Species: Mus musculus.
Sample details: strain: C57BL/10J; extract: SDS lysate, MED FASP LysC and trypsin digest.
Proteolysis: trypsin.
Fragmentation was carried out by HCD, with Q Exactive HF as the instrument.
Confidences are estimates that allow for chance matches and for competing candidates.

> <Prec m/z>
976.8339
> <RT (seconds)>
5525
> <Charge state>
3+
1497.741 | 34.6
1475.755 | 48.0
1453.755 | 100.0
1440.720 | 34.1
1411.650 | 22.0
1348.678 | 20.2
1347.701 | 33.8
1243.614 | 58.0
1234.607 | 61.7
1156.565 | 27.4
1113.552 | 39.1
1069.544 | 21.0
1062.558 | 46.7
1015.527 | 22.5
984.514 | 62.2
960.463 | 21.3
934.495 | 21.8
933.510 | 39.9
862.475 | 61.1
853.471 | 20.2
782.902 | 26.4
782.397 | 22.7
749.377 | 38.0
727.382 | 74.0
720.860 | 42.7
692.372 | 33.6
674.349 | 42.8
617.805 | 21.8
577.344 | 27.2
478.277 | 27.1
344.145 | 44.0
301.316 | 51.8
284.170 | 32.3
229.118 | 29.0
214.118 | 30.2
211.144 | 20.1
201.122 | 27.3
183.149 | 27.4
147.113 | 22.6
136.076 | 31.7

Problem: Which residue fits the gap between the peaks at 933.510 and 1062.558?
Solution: The spacing comes out at 129.048. That corresponds to glutamate (E), residue mass 129.043.

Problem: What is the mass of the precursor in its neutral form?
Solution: Take the m/z, subtract 1.00728, multiply what remains by 3, and you get 2927.480 Da.

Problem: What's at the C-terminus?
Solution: It is lysine (K).

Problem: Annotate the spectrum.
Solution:
m/z 147.113: y1
m/z 284.170: y2
m/z 853.471: y7
m/z 1069.544: y9
m/z 1156.565: y10
m/z 1243.614: y11
m/z 1453.755: y13
m/z 727.382: y13(2+)
m/z 478.277: b5
m/z 577.344: b6
m/z 692.372: b7
m/z 862.475: b9
m/z 933.510: b10
m/z 1062.558: b11
m/z 1234.607: b13
m/z 617.805: b13(2+)
m/z 1347.701: b14
m/z 674.349: b14(2+)
m/z 1475.755: b15
m/z 782.397: y14-H2O(2+)
m/z 782.902: y14-NH3(2+)
m/z 183.149: internal-PL-CO
m/z 201.122: internal-LS
m/z 211.144: internal-PL
m/z 229.118: internal-EV
m/z 344.145: internal-EVD

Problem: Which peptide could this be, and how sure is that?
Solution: AVVHAVDGIAEN[Deamidated]GIQPLSSSEVDELIHK 0.90